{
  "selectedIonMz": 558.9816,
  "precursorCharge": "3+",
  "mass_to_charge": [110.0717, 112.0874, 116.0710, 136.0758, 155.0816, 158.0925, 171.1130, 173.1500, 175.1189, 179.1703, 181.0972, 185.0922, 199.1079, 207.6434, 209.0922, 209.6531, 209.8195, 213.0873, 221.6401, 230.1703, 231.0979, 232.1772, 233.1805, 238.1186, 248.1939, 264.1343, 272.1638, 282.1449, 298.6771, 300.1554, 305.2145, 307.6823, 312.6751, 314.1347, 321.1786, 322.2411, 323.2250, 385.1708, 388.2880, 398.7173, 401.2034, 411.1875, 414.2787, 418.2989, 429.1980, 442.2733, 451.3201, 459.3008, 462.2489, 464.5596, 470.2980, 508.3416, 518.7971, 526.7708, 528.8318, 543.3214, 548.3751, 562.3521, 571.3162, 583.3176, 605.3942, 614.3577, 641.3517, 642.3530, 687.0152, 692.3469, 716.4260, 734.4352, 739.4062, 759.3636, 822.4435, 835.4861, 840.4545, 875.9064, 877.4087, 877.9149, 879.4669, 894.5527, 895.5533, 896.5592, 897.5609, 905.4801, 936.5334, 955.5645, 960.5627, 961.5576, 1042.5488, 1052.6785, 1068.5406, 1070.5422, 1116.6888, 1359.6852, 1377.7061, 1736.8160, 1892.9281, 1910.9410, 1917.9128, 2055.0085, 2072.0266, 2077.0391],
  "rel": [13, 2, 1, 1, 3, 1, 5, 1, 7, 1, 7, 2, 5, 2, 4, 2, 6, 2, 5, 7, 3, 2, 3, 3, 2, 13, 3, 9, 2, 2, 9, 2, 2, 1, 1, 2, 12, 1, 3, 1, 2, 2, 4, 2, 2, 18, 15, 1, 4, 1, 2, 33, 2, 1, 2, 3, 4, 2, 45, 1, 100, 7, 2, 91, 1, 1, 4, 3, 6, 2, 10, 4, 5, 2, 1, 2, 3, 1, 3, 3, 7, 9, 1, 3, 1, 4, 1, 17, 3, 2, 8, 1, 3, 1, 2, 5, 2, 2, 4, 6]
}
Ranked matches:
* (tmtpro)-HEAPTTEPGK(tmtpro) (prob. 99%)
Modifications: a TMTpro tag on the N-terminus and a TMTpro tag on K10
Chemical formula: C61[13C]14H121N15[15N]4O23
Monoisotopic mass: 1673.9234 Da
Precursor mass error: -0.2 ppm
Share of listed intensity explained: 67%
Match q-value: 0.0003
Source protein: Titin (TTN, A0A9F5I8Y1)
Residues: 1927-1936
Protein's organism: Python bivittatus
Precursor neutral mass: 1673.923 Da
Residues whose order the peaks leave open: none
Peak assignments: 451.3201 -> y1; 508.3416 -> y2; 605.3942 -> y3; 734.4352 -> y4; 835.4861 -> y5; 936.5334 -> y6; 442.2733 -> b1; 221.6401 -> b1^2; 571.3162 -> b2; 642.3530 -> b3; 739.4062 -> b4; 840.4545 -> b5; 1070.5422 -> b7; 716.4260 -> y4-H2O; 312.6751 -> b3-H2O^2; 822.4435 -> b5-H2O; 462.2489 -> b6-H2O^2; 526.7708 -> b7-H2O^2; 414.2787 -> a1; 543.3214 -> a2; 614.3577 -> a3; 1042.5488 -> a7; 155.0816 -> int. PG; 171.1130 -> int. PT-CO; 181.0972 -> int. PT-H2O; 199.1079 -> int. PT; 213.0873 -> int. TE-H2O; 231.0979 -> int. TE; 282.1449 -> int. PTT-H2O; 300.1554 -> int. PTT; 385.1708 -> int. TEPG; 429.1980 -> int. PTTE; 110.0717 -> immonium H; 305.2145 -> whole tag

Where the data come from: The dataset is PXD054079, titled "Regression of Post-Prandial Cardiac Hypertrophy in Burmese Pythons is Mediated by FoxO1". Source species: Python bivittatus. The sample: material: heart ventricle tissue; mixed: pooled feeding timepoints (TMT multiplex). Proteins were cut into peptides with trypsin. Data acquired on Q Exactive HF-X. Note that fragments of known charge are reported as if singly charged.